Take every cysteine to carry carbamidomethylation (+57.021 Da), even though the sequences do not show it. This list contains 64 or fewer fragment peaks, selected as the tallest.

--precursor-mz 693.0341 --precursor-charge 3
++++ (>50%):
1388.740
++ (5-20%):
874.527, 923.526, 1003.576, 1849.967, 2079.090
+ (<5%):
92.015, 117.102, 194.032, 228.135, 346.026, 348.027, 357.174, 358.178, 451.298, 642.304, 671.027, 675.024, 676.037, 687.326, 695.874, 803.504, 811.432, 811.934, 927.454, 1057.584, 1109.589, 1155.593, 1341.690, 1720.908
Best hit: VQEVEANVVADPPKKPDNK
Match probability: 90%
Alternatives: none
Mods: none
Calculated mass: 2076.0851 Da
Error: -2.2 ppm
Explained intensity: 19%
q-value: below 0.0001
Neutral mass: 2076.080 Da
Identified fragments: y(8) = 923.526, y(10) +AD = 1109.589, y(15)^2 = 811.432, y(16) +V = 1720.908, y(17) +E = 1849.967, b(2) +VQ = 228.135, b(3) +E = 357.174, y(3)-H2O = 358.178, y(15)^2 13C = 811.934

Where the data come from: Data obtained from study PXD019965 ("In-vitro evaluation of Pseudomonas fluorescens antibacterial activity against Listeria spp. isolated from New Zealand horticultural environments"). Sample species: Pseudomonas fluorescens. Conditions of this sample: material: cells; medium: BHI broth; time: 24 h growth; extract: whole-cell lysate, tryptic digest. The digest was prepared with trypsin. MS used: TripleTOF 6600.